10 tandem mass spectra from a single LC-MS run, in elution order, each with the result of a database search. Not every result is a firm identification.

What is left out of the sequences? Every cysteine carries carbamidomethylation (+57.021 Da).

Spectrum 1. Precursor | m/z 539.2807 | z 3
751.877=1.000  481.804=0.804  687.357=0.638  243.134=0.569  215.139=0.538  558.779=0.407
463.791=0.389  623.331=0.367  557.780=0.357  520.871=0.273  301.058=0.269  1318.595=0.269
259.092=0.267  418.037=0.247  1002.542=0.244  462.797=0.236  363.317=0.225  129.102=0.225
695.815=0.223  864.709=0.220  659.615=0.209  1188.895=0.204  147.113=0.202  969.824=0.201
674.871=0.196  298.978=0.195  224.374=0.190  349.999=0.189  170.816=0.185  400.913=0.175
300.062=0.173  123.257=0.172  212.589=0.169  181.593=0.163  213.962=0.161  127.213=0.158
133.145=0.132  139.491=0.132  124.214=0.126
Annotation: y(1) (147.113), y(11) 2+ (623.331), y(12) 2+ (687.357), y(13) 2+ (751.877), b(2) (243.134), y(1)-H2O (129.102), a(2) (215.139)
Best match: LEQDQTSAQLQVQK
Reliability: 75%
Alternatives: something unlisted, probability 25%

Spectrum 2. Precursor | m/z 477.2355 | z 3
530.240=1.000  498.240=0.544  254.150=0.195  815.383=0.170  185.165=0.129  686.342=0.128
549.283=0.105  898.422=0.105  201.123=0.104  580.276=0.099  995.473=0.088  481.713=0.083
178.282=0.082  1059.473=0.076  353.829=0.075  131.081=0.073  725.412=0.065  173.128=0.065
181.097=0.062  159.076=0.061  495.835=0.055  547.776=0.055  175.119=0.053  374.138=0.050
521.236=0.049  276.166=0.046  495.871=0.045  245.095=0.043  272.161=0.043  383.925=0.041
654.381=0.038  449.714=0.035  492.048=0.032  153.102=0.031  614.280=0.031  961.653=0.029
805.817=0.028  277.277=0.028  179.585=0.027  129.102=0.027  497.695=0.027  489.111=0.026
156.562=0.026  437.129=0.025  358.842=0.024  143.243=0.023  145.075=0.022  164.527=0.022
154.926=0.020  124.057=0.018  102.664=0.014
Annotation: y(1) (175.119), y(2) (276.166), y(4) (549.283), y(5) (686.342), y(6) (815.383), y(7) 2+ (481.713), y(8) (1059.473), y(8) 2+ (530.240), b(2) (159.076), b(3) (272.161), y(7)-CH4SO (898.422), y(7)-CH4SO 2+ (449.714), y(8)-CH4SO (995.473), y(8)-CH4SO 2+ (498.240), b(3)-H2O (254.150), a(2) (131.081), internal SL-CO (173.128), internal SL (201.123), internal PM(ox) (245.095), internal PM(ox)E (374.138)
Best match: ASLVPM(ox)EHCITR
Reliability: 99%
Mods: oxidation on M6; Species: Homo sapiens; Residues whose order the peaks leave open: A1-S2, C9-I10

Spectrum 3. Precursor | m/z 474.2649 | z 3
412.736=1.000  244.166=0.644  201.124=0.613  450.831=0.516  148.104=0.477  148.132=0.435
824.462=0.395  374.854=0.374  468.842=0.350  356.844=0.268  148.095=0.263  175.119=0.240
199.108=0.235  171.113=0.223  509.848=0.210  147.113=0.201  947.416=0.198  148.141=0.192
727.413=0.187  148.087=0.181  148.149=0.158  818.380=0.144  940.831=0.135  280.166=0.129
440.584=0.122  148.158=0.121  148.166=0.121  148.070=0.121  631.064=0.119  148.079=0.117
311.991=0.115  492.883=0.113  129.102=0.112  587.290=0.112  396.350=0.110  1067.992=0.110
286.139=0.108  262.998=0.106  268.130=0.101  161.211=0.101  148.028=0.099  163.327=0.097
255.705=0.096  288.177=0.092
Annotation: y(1) (147.113), y(2) (244.166), y(6) (727.413), y(7) (824.462), y(7) 2+ (412.736), y(12) 3+ (440.584), b(2) (199.108), b(3) (286.139), y(1)-H2O (129.102), b(3)-H2O (268.130), a(2) (171.113)
Best match: TPSLPTPPTREPK
Reliability: 90%
Mods: none; Species: Homo sapiens; Residues whose order the peaks leave open: L4-T6, P8-E11

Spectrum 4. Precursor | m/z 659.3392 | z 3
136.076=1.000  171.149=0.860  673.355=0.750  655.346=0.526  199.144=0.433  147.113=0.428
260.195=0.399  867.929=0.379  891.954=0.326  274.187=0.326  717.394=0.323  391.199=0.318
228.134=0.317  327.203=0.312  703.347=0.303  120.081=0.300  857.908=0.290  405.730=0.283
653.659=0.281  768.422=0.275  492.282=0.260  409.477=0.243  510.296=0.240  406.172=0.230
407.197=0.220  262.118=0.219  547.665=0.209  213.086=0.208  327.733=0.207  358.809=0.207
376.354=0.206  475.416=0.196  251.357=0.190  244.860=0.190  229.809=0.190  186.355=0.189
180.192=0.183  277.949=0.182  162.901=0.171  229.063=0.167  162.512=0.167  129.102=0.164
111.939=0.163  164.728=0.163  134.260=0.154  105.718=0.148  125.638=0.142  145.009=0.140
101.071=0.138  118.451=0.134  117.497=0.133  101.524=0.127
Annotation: y(1) (147.113), y(2) (260.195), y(4) (510.296), y(5) (673.355), b(2) (199.144), b(3) (327.203), b(6) (717.394), y(1)-H2O (129.102), y(4)-H2O (492.282), y(5)-H2O (655.346), y(6)-H2O (768.422), a(2) (171.149), precursor-NH3 3+ (653.659), internal VQ (228.134), internal VQY (391.199), internal QYN (406.172), immonium Q (101.071), immonium Y (136.076)
Best match: VVQYNINTEELYSYLK
Reliability: 90%
Mods: none; Species: Homo sapiens; Residues whose order the peaks leave open: Y4-I6, N7-L11, S13-Y14

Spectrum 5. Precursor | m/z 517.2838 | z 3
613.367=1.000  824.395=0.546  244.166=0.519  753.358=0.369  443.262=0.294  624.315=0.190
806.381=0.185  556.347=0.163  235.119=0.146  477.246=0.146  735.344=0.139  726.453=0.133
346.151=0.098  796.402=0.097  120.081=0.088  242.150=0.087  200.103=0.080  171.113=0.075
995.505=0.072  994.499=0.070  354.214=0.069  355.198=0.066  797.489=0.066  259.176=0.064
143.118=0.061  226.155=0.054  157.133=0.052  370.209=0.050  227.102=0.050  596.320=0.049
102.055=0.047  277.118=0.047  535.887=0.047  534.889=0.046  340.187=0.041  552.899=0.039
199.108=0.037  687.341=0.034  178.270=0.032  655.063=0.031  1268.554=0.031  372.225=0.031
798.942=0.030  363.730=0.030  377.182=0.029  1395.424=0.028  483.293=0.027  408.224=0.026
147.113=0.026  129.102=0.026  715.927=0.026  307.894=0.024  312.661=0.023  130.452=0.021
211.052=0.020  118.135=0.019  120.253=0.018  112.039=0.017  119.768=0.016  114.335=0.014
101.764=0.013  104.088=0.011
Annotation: y(1) (147.113), y(2) (244.166), y(3) (372.225), y(4) (443.262), y(5) (556.347), y(6) (613.367), y(7) (726.453), y(7) 2+ (363.730), y(8) (797.489), b(2) (235.119), b(4) (477.246), b(5) (624.315), b(5) 2+ (312.661), b(6) (753.358), b(6) 2+ (377.182), b(7) (824.395), b(9) (994.499), y(1)-H2O (129.102), y(2)-H2O (226.155), y(3)-H2O (354.214), y(3)-NH3 (355.198), b(3)-H2O (346.151), b(6)-H2O (735.344), b(7)-H2O (806.381), a(5) (596.320), a(7) (796.402), internal LG-CO (143.118), internal LG (171.113), internal PE-CO (199.108), internal AQ (200.103), internal PE (227.102), internal ALG (242.150), internal FE (277.118), internal PEL (340.187), internal GIAQ (370.209), immonium E (102.055), immonium F (120.081), b(9) iso1 (995.505)
Best match: HPELFEALGIAQPK
Reliability: 99%
Mods: none; Species: Homo sapiens; Residues whose order the peaks leave open: H1-P2, E3-L4

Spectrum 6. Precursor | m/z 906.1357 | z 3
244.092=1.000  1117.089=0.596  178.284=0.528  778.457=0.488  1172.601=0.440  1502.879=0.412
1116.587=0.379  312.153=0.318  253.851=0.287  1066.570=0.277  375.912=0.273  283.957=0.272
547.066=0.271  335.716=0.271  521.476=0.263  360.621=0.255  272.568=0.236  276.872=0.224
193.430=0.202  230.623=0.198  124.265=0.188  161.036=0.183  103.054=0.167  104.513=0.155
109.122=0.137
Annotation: none made
Best match: not identified

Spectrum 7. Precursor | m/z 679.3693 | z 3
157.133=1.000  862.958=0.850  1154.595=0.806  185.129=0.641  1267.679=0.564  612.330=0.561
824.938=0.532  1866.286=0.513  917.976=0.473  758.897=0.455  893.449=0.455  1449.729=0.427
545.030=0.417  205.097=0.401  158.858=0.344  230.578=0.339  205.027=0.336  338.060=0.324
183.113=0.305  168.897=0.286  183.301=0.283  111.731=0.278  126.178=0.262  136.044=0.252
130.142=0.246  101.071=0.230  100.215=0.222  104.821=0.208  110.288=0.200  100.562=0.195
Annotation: y(1) (205.097), y(9) (1154.595), y(10) (1267.679), b(2) (185.129), y(14)-H2O 2+ (824.938), y(16)-NH3 2+ (917.976), a(2) (157.133), immonium Q (101.071)
Best match: ALQGASQIIAEIRETHLW
Reliability: 60%
Alternatives: something unlisted, probability 40%

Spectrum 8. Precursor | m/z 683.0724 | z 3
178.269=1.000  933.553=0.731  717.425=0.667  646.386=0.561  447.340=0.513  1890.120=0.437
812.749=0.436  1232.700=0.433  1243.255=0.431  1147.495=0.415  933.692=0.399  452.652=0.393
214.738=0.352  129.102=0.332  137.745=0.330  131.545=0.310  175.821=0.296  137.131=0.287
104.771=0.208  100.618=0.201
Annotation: y(6) (646.386), y(7) (717.425), b(9) (933.553)
Best match: LLSNHLALALAGGVATSILGR
Reliability: 60%
Alternatives: something unlisted, probability 40%

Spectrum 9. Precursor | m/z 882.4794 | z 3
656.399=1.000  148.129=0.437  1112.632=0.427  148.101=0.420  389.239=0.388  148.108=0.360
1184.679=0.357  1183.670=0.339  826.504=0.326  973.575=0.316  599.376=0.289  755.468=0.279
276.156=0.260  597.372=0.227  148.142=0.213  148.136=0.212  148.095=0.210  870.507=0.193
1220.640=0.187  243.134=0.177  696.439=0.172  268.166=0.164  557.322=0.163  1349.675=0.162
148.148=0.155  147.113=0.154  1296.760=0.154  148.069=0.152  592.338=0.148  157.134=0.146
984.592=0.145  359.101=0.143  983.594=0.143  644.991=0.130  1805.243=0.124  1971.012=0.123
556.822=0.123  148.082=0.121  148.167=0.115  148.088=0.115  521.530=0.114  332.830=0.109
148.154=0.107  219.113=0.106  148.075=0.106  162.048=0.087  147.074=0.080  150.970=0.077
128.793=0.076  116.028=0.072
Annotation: y(1) (147.113), y(2) (276.156), y(3) (389.239), y(5) (599.376), y(6) (656.399), y(7) (755.468), y(8) (826.504), y(9) (973.575), y(11) (1220.640), y(12) (1349.675), b(5) (597.372), b(6) (696.439), b(8) (870.507), b(9) (983.594), b(10) (1112.632), b(10) 2+ (556.822), b(11) (1183.670), b(11) 2+ (592.338), b(12) (1296.760), internal FA (219.113), internal LE (243.134), internal GPI (268.166), b(10) 2+ iso1 (557.322), b(9) iso1 (984.592), b(11) iso1 (1184.679)
Best match: LDRLVVSSLEALESCFAVGPIIEK
Reliability: 99%
Mods: only the fixed ones; Species: Homo sapiens; Residues whose order the peaks leave open: L1-V5, S14-C15, P20-I21

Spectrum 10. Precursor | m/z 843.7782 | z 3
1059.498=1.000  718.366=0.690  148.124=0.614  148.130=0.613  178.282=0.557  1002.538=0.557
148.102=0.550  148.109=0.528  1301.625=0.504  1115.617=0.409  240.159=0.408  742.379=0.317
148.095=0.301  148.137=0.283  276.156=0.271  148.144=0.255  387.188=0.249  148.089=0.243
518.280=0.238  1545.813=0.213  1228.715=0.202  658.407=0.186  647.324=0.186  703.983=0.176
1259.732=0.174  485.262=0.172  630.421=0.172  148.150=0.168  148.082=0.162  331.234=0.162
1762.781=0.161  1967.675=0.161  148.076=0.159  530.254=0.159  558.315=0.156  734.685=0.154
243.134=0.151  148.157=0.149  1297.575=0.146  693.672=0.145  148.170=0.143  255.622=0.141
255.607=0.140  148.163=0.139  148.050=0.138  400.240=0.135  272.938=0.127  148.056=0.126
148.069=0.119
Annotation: y(11) (1301.625), b(2) (243.134), b(9) (1002.538), b(10) (1115.617), b(10) 2+ (558.315), b(11) (1228.715)
Best match: LENIMVKSSLIDDNNEINLNIK
Reliability: 60%
Alternatives: something unlisted, probability 40%

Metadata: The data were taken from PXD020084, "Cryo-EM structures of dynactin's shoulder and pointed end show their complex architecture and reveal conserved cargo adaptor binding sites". Source organism: Homo sapiens. The sample: run type: fraction series; material: purified dynactin complex from brain; treatment: BS3 crosslinking; dose: 1.5 mM BS3; time: 2 hours crosslinking at 4 °C; extract: strong cation exchange crosslink enrichment; fraction: SCX fractions 16-17. The peptides result from digestion with trypsin. The peptides were measured on Orbitrap Fusion Lumos.